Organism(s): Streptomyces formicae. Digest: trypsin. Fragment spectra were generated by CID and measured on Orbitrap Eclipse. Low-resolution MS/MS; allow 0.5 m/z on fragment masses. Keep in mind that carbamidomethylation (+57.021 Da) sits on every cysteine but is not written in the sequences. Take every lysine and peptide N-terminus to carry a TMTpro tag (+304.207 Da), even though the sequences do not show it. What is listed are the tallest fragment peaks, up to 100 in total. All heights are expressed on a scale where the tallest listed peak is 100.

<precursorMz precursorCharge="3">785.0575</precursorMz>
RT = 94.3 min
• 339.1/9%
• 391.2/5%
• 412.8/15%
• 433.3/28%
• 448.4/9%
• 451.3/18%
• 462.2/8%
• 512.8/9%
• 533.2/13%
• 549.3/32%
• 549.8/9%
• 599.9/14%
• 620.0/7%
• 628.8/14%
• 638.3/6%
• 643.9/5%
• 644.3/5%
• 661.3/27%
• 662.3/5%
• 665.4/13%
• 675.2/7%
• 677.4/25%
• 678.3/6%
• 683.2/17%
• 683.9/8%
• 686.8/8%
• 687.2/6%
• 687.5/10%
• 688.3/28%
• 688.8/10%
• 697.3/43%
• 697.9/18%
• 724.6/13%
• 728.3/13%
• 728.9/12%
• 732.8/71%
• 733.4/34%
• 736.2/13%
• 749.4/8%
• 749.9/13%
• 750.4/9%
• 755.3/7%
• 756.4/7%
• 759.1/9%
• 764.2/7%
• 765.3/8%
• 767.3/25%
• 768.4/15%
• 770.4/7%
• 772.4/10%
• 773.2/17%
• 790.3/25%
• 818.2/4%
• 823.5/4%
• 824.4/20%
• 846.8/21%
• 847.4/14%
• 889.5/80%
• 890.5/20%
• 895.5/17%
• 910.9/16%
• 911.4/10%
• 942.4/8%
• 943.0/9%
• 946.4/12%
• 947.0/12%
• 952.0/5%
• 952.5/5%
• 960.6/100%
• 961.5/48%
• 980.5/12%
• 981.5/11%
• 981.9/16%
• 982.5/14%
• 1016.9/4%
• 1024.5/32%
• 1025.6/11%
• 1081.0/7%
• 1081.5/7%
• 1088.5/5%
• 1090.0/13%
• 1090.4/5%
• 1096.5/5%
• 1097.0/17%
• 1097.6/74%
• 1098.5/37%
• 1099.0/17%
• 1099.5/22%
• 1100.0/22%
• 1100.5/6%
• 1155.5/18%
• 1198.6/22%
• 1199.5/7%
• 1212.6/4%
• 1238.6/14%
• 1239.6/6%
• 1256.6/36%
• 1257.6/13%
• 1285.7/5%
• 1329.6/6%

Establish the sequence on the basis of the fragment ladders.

A neutral mass of 2352.151 Da follows from the precursor at m/z 785.0575 with charge 3+.

y ladder, read from the C-terminal end, beginning with water plus a proton (19.018):
y ion 391.2: +372.2 = perhaps W + W
y ion 462.2: +71.0 = A
y ion 533.2: +71.0 = A
y ion 661.3: +128.1 = Q
y ion 790.3: +129.0 = E
y ion 889.5: +99.2 = V
y ion 960.6: +71.1 = A
y ion 1097.6: +137.0 = H
y ion 1198.6: +101.0 = T
y ion 1329.6: +131.0 = M
Difference between MH+ and the last y ion: 1023.6 = residues left unassigned

For the b series, read from the N-terminus and start from a proton (1.007):
b1 433.3: +432.3 = Q with the terminal +304.21
b3 677.4: +244.1 = a gap consistent with D + E, or F + P, or L/I + M, or M(+15.99) + P
b4 824.4: +147.0 = F
b5 895.5: +71.1 = A
b6 1024.5: +129.0 = E
b7 1155.5: +131.0 = M
b8 1256.6: +101.1 = T

Reading, N- to C-terminus: Q<244.1>FAEMTHAVEQAA<372.2> (unresolved stretches are given as masses).

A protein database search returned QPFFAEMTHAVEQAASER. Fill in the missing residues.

- PF: calculated 244.121, observed 244.1
- SER: calculated 372.176, observed 372.2
Its calculated mass is 2352.149 Da, and the precursor gives 2352.151.

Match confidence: confident
Peak annotations:
y3	391.2
y4	462.2
y5	533.2
y6	661.3
y7	790.3
y8	889.5
y9	960.6
y10	1097.6
y10²⁺	549.3
y11	1198.6
y11²⁺	599.9
y12	1329.6
y12²⁺	665.4
b1	433.3
b3	677.4
b4	824.4
b5	895.5
b6	1024.5
b7	1155.5
b8	1256.6
b9²⁺	697.3
b10²⁺	732.8
b12²⁺	846.8
b13²⁺	910.9
b14²⁺	946.4
b15²⁺	981.9
b17²⁺	1090.0
y6-NH3	644.3
y7-H2O	772.4
y14-H2O²⁺	756.4
y17-H2O²⁺	952.0
b8-H2O	1238.6
y6+i	662.3
b3+i	678.3
y8+i	890.5
y9+i	961.5
y10+i	1098.5
y11+i	1199.5
b8+i	1257.6